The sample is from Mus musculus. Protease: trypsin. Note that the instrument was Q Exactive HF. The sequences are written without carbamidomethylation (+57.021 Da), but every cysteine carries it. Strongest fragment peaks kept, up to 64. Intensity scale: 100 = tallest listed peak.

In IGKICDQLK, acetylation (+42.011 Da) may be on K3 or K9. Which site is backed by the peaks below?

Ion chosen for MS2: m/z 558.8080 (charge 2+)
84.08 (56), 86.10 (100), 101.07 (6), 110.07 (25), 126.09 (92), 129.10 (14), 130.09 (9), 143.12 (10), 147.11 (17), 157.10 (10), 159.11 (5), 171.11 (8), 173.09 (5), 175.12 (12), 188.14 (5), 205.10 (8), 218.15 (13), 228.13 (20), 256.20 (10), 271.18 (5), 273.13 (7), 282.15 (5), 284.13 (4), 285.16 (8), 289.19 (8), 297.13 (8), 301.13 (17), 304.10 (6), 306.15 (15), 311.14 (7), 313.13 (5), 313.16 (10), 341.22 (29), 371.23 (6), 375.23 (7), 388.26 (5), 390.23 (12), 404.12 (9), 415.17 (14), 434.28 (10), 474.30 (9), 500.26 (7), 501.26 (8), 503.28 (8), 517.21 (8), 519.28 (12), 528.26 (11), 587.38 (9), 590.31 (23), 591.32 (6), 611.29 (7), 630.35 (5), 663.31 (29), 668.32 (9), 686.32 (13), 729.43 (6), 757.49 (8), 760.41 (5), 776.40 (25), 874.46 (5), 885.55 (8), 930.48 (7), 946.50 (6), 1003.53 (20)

The site turns out to be K3: IGK[Acetyl]ICDQLK. What is seen for b3+ at 341.22, y5+ at 663.31 and y6+ at 776.40 fits K3 and does not fit K9.

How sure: confident, 99%
Matched peaks: 147.11: y1+; 388.26: y3+; 503.28: y4+; 663.31: y5+; 776.40: y6+; 946.50: y7+; 1003.53: y8+; 171.11: b2+; 341.22: b3+; 129.10: y1-H2O+; 130.09: y1-NH3+; 371.23: y3-NH3+; 143.12: a2+; 404.12: int CDQ; 84.08: immonium K-NH3; 86.10: immonium L/I; 101.07: immonium Q; 126.09: immonium K(ac)-NH3